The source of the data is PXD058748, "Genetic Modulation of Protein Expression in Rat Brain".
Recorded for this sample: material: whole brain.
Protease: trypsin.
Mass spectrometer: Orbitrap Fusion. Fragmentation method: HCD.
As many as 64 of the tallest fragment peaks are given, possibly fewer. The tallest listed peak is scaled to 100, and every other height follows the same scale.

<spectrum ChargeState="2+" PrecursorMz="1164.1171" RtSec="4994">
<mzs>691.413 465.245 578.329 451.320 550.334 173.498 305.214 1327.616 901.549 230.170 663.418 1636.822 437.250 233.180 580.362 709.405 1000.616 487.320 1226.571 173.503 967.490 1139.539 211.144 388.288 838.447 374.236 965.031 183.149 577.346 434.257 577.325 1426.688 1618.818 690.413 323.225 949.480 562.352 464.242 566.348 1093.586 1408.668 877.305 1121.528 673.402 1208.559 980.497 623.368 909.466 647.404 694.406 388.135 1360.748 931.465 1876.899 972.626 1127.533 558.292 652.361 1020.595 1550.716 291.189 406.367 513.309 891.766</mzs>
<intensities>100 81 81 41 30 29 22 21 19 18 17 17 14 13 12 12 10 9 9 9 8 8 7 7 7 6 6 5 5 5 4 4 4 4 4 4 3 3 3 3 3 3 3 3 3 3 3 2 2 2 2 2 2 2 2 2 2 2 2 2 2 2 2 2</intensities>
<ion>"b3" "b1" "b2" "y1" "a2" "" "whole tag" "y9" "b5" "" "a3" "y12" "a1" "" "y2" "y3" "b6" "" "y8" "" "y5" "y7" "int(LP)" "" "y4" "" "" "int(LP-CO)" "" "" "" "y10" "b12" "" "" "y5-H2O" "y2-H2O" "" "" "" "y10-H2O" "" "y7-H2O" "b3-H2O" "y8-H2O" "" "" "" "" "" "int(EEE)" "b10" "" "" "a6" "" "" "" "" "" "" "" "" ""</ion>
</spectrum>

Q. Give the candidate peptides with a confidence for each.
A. [+304.2071]-C[+57.0215]ILPLVTSGDEEEEK[+304.2071] (confidence 99%)

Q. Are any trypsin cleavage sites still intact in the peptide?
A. The peptide contains none.

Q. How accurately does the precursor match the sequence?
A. The calculated m/z equals 1164.1184; accordingly, the error equals -1.1 ppm.